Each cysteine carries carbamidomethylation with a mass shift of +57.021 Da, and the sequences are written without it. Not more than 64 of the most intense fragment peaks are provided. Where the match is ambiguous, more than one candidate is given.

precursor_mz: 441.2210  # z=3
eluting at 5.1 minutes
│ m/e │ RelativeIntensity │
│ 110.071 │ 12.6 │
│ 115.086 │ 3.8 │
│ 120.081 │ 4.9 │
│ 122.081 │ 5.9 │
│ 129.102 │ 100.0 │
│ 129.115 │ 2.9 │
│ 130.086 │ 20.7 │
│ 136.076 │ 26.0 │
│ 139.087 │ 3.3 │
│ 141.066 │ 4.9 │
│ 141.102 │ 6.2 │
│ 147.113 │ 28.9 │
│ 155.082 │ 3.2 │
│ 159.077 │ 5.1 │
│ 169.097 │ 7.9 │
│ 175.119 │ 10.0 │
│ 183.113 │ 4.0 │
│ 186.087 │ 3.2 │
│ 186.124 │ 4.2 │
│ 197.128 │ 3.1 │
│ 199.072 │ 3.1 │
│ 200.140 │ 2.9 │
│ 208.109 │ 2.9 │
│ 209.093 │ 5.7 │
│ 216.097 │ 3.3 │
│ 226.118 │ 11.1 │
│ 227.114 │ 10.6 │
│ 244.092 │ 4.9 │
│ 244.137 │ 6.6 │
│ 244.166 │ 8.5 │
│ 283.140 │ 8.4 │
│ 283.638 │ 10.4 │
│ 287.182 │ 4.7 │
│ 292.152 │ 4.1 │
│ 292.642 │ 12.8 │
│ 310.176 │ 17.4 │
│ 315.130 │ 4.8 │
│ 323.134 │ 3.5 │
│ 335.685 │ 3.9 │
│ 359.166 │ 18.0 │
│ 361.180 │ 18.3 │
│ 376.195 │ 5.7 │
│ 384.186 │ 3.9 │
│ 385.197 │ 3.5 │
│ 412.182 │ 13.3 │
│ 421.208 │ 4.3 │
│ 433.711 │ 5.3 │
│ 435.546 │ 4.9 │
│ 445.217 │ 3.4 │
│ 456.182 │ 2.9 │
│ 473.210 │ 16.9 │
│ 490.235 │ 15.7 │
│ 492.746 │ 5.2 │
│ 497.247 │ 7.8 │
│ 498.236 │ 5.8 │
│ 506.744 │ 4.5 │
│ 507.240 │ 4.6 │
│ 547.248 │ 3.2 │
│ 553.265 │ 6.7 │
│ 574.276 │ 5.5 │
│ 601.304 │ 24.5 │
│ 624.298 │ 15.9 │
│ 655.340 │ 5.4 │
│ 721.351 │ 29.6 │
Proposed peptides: {"SRDNKPANEYK": "secure, 99%"}
Formula: C55H88N18O20
Mass error: -0.8 ppm
Matched intensity: 72%
Bond coverage: 8 of 10
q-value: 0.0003
Stretches of unproven order: S1-R2, N8-E9
Peaks accounted for: 129.10 = y1-H2O, 129.12 = imm(R), 130.09 = y1-NH3, 136.08 = imm(Y), 141.10 = PA-CO internal, 147.11 = y1, 169.10 = PA internal, 186.09 = AN internal, 216.10 = NE-CO internal, 227.11 = b2-NH3, 244.09 = NE internal, 244.14 = b2, 283.14 = PAN internal, 292.15 = b5-H2O++, 292.64 = b5-NH3++, 310.18 = y2, 315.13 = ANE internal, 359.17 = b3, 361.18 = y6++, 376.20 = b7-H2O++, 385.20 = b7++, 412.18 = PANE internal, 421.21 = y3-H2O, 433.71 = b8-NH3++, 435.55 = precursor-NH3+++, 445.22 = a4, 456.18 = b4-NH3, 473.21 = b4, 498.24 = b9-NH3++, 506.74 = b9++, 553.27 = y4, 601.30 = b5, 624.30 = y5, 721.35 = y6

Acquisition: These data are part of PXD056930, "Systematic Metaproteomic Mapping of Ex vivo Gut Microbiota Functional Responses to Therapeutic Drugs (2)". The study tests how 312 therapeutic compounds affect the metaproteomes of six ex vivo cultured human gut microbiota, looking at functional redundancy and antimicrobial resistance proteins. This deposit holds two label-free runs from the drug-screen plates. Sample details: organism: human gut metagenome; material: feces (ex vivo cultured gut microbiota). Digest: trypsin. These are HCD spectra acquired on Orbitrap Exploris 480.